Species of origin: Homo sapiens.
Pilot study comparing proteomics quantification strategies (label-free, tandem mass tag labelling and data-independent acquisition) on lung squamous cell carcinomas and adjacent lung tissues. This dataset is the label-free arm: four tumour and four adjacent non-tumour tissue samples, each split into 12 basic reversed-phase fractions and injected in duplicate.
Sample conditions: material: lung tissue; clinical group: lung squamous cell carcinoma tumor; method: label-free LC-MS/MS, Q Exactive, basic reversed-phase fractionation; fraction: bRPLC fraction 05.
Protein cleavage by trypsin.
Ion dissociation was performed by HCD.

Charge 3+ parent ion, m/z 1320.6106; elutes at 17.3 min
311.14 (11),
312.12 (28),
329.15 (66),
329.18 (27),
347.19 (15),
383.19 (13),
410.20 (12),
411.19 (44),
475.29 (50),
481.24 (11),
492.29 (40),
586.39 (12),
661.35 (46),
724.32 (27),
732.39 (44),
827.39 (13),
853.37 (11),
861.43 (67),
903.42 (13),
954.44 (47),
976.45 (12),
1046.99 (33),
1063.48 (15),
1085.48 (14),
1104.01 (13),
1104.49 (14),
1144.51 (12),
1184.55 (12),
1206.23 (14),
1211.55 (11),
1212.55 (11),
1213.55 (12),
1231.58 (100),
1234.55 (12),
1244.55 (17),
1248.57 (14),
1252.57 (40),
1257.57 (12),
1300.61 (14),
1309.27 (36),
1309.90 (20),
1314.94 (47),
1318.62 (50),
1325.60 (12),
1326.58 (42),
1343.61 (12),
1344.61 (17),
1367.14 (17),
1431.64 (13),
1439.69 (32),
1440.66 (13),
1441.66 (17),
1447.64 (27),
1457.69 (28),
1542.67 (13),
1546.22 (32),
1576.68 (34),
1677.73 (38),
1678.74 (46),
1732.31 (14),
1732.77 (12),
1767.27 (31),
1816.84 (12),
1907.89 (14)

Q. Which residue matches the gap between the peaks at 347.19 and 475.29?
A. A residue mass of 128.09, that of lysine (K), matches the observed gap of 128.10.

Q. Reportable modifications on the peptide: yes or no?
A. No, none to report.

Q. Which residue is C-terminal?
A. Lysine (K).

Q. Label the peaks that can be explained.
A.
| m/z | ion |
|---|---|
| 347.19 | y3 +EAK |
| 475.29 | y4 +K |
| 661.35 | y6 +GE |
| 732.39 | y7 +A |
| 861.43 | y8 +E |
| 976.45 | y9 +D |
| 1063.48 | y10 +S |
| 1231.58 | y12 +PA |
| 1318.62 | y13 +S |
| 1447.64 | y14 +E |
| 724.32 | y14++ |
| 1576.68 | y15 +E |
| 1677.73 | y16 +T |
| 903.42 | y17++ +K |
| 1046.99 | y20++ +GET |
| 1104.01 | y21++ +N |
| 1252.57 | y24++ +PAE |
| 329.15 | b3 +QAE |
| 1343.61 | b12 |
| 1678.74 | b32++ |
| 329.18 | y3-H2O |
| 1213.55 | y12-H2O |
| 1300.61 | y13-H2O |
| 311.14 | b3-H2O |
| 312.12 | b3-NH3 |
| 410.20 | b4-H2O |
| 411.19 | b4-NH3 |
| 481.24 | b5-H2O |
| 853.37 | b8-NH3 |
| 1211.55 | b11-NH3 |
| 1325.60 | b12-H2O |
| 1326.58 | b12-NH3 |
| 1439.69 | b13-NH3 |
| 1907.89 | b18-NH3 |
| 954.44 | b18-NH3++ |
| 1248.57 | b23-NH3++ |
| 1440.66 | b27-NH3++ |
| 1314.94 | parent-NH3+++ |
| 1212.55 | b11-NH3 isotope |
| 1344.61 | b12 isotope |

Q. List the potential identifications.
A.
- QAEVANQETKEDLPAENGETKTEESPASDEAGEKEAK	firm, 99%

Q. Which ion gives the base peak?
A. The ion at m/z 1231.58 is y12, corresponding to the last 12 residues (PASDEAGEKEAK), charge 1+.